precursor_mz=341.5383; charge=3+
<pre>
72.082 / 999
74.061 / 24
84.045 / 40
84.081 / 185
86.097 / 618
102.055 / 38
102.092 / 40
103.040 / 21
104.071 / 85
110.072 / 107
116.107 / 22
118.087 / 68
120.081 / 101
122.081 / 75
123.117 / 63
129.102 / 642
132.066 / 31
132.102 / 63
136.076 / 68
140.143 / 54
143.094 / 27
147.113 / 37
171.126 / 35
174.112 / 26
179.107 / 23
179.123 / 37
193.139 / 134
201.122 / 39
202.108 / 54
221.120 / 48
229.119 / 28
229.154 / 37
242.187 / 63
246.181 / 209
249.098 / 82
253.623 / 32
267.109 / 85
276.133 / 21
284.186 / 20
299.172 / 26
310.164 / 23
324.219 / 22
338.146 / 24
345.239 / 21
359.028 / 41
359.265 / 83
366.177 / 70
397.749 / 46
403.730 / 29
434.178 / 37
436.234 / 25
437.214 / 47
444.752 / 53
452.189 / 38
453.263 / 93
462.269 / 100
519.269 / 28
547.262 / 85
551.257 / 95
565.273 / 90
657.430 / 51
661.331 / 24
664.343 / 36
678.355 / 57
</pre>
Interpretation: VEHANIIKV
Estimated confidence: 99%
Molecular formula: C46H79N13O13 | Calculated mass: 1021.5920 Da | Source protein: PAS domain-containing serine/threonine-protein kinase (PASK, Q96RG2) | Organism: Homo sapiens | Precursor neutral mass: 1021.593 Da | Order taken from the database: none
Fragment ions:
m/z 72.08: imm V
m/z 84.05: imm E-H2O
m/z 84.08: imm K-NH3
m/z 86.10: imm L/I
m/z 102.06: imm E
m/z 110.07: imm H
m/z 118.09: y1
m/z 201.12: a2
m/z 229.12: b2
m/z 229.15: y2-NH3
m/z 242.19: int. IK
m/z 246.18: y2
m/z 249.10: int. EH-H2O
m/z 267.11: int. EH
m/z 276.13: b5 2+
m/z 299.17: int. ANI
m/z 338.15: int. EHA
m/z 359.27: y3
m/z 366.18: b3
m/z 397.75: y7 2+
m/z 436.23: int. HANI
m/z 437.21: b4
m/z 444.75: b8-NH3 2+
m/z 452.19: int. EHAN
m/z 453.26: b8 2+
m/z 462.27: y8 2+
m/z 551.26: b5
m/z 657.43: y6
m/z 664.34: b6

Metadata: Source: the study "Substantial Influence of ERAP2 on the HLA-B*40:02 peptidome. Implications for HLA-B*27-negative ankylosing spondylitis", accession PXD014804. This sample is of Homo sapiens origin. Conditions of this sample: strain: HMy2.C1R transfected with HLA-B*40:02; material: B lymphoblastoid cells; extract: HLA class I-bound peptides (W6/32 immunoaffinity, acid elution). Keep in mind that nobody digested this sample with a protease before measuring it. Measured on Q Exactive (HCD).